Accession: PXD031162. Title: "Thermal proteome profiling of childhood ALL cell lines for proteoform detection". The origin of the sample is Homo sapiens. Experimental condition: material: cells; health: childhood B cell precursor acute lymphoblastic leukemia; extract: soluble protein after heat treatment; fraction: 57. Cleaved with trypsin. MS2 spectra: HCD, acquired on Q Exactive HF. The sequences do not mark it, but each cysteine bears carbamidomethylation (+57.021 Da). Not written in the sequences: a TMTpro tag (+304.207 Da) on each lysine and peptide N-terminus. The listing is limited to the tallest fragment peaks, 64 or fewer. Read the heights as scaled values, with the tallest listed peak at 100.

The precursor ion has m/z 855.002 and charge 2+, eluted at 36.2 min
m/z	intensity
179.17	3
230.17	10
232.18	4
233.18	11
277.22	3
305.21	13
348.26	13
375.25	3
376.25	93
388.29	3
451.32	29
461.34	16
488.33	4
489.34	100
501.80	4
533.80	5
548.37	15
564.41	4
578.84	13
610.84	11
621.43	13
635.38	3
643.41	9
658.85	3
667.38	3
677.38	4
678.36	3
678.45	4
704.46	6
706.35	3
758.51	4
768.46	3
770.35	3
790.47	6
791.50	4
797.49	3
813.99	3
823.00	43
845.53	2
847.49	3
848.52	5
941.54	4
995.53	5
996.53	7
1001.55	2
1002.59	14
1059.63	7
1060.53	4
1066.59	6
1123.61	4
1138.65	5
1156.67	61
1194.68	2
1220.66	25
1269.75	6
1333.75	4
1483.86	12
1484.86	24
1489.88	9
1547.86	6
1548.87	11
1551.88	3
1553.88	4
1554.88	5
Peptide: ALPGPGGSM[Oxidation]GLK
P(correct): 99%
Mods: oxidation on M9 | Explained intensity: 73% | Backbone bonds with an ion: 9 of 11 | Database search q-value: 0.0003 | From protein: B-cell CLL/lymphoma 9 protein (BCL9, O00512) | Precursor neutral mass: 1707.989 Da | Order not shown by the fragments: P5-G6, G7-S8
Identified fragments:
305.21  whole tag
348.26  a1
376.25  b1
451.32  y1
461.34  a2
489.34  b2
501.80  y8-CH4SO++
533.80  y8++
564.41  y2
578.84  y10-CH4SO++
610.84  y10++
621.43  y3
635.38  y11-CH4SO++
643.41  b4
667.38  y11++
704.46  y4-CH4SO
768.46  y4
791.50  y5-CH4SO
797.49  b6
823.00  prec-CH4SO++
848.52  y6-CH4SO
941.54  b8
1002.59  y8-CH4SO
1066.59  y8
1123.61  y9
1156.67  y10-CH4SO
1194.68  b11-CH4SO
1220.66  y10
1269.75  y11-CH4SO
1333.75  y11